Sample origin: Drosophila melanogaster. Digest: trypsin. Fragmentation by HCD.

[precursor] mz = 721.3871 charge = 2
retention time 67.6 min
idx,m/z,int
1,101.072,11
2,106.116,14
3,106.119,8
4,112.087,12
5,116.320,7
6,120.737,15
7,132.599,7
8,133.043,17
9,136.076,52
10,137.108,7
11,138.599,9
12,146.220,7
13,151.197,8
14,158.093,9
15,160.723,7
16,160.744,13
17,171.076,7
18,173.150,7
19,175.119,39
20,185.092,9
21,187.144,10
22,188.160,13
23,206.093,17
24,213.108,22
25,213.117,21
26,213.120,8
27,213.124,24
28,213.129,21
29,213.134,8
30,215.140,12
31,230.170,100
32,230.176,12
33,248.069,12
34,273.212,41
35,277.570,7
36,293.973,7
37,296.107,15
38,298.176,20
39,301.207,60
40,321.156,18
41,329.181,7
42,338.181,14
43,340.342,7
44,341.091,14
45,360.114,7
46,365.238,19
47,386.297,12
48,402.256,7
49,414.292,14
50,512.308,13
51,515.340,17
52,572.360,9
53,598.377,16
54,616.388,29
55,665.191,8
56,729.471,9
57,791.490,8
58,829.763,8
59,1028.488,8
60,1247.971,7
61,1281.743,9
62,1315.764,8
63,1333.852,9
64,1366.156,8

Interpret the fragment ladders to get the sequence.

Precursor m/z = 721.3871, charge = 2+, neutral mass = 1440.760 Da.

We read the y series from the C-terminus, starting from water plus a proton (19.018):
y1 175.119: +156.101 = R
y2 338.181: +163.062 = Y
y? 1028.488: +690.307 = a gap, not read here
MH+ exceeds the last y ion by 413.28, corresponding to maybe A + L/I, after taking off the terminal +229.16; order not shown

b ions in order from the N-terminus, measured from a proton (1.007):
b1 301.207: +300.200 = A with the terminal +229.16
b2 414.292: +113.085 = L/I
b3 515.340: +101.048 = T
b4 616.388: +101.048 = T
b5 729.471: +113.083 = L/I

Between the cleavages of b 729.471 and y 338.181, by the precursor mass: 375.12 = a gap, not read here

What the steps support is [TMT6plex]-ALTTL[gap 375.12]YR; they leave the rest open. Mass does not tell L from I, so L stands for either.

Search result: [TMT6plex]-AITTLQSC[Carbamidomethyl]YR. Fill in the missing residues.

QSC[Carbamidomethyl] weighs 375.121, for the gap of 375.12.
Calculated mass 1440.760 Da; observed 1440.760 Da.

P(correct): 0.99
Peaks accounted for: imm. Q (101.072), imm. R-NH3 (112.087), imm. C(cam) (133.043), imm. Y (136.076), y1-NH3+ (158.093), y1+ (175.119), cleaved tag (230.170), a1+ (273.212), b1+ (301.207), y2-NH3+ (321.156), LQS internal (329.181), y2+ (338.181), a2+ (386.297), b2+ (414.292), b3+ (515.340), b4-H2O+ (598.377), b4+ (616.388), b5+ (729.471), y8+ (1028.488)